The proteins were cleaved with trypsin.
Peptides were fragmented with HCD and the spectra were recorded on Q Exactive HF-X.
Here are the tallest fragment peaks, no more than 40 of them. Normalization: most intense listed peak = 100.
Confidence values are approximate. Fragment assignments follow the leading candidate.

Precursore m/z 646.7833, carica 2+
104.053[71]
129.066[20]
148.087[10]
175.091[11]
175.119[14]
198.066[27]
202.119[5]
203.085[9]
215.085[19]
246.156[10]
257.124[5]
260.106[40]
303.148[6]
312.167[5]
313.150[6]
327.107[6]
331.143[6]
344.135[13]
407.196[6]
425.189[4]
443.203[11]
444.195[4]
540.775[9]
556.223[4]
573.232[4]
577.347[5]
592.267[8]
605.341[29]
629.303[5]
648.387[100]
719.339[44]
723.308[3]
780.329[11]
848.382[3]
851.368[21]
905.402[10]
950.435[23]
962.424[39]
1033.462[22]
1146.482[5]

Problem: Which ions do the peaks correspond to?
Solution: 407.196 (y3 +MEK), 719.339 (y6 +PSQ), 848.382 (y7 +E), 905.402 (y8 +G), 962.424 (y9 +G), 1033.462 (y10 +A), 129.066 (b2 +GA), 260.106 (b3 +M), 331.143 (b4 +A), 444.195 (y8-H2O++), 1146.482 (y11-H2O), 556.223 (b7-H2O), 303.148 (a4), 175.091 (int(AM-CO)), 203.085 (int(AM)), 313.150 (int(PSQ)), 573.232 (int(PSQME)), 104.053 (M immonium)

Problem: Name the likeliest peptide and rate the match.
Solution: GAMAGGEPSQMEK [very strong]

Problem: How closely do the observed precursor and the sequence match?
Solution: Expected m/z 646.7841; deviation -1.3 ppm.

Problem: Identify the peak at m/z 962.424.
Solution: m/z 962.424 is labelled y9, which refers to the last 9 residues (GGEPSQMEK), charge 1+.